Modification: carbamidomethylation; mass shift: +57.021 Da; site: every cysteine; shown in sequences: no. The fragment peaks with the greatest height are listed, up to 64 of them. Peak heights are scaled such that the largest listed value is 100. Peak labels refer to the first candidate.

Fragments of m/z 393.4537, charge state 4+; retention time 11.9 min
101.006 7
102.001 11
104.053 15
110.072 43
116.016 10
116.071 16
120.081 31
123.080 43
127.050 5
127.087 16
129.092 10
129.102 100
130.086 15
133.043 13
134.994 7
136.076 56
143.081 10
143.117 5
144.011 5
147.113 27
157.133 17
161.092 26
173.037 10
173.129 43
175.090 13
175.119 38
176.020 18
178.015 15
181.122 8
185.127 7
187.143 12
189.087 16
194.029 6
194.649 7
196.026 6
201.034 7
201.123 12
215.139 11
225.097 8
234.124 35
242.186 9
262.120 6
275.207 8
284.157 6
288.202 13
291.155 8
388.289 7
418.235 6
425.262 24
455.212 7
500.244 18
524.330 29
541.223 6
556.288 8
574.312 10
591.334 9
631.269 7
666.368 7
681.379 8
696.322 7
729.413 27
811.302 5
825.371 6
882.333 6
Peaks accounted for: 147.11 is y1, 275.21 is y2, 388.29 is y3, 194.65 is y3²⁺, 729.41 is y6, 189.09 is b2, 129.10 is y1-H2O, 130.09 is y1-NH3, 284.16 is b3-H2O, 161.09 is a2, 455.21 is internal-PEDL, 104.05 is Imm-M, 110.07 is Imm-H
Candidates:
1. TSLAMNSHPEDLKK	90%
Theoretical neutral mass: 1569.7821 Da
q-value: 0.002
Protein match: Ciliary microtubule inner protein 4 (Cimip4, Q9D9J2)
Position in protein: 74-87
Measured neutral mass: 1569.786 Da

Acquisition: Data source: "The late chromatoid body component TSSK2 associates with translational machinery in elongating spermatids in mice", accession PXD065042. The biological source of the sample is Mus musculus. Recorded for this sample: strain: C57BL/6; material: testis lysate; treatment: anti-TSSK2 immunoprecipitation; extract: co-immunoprecipitation on Protein G beads. The enzyme used for digestion was trypsin. Fragment spectra were generated by HCD and measured on Q Exactive HF.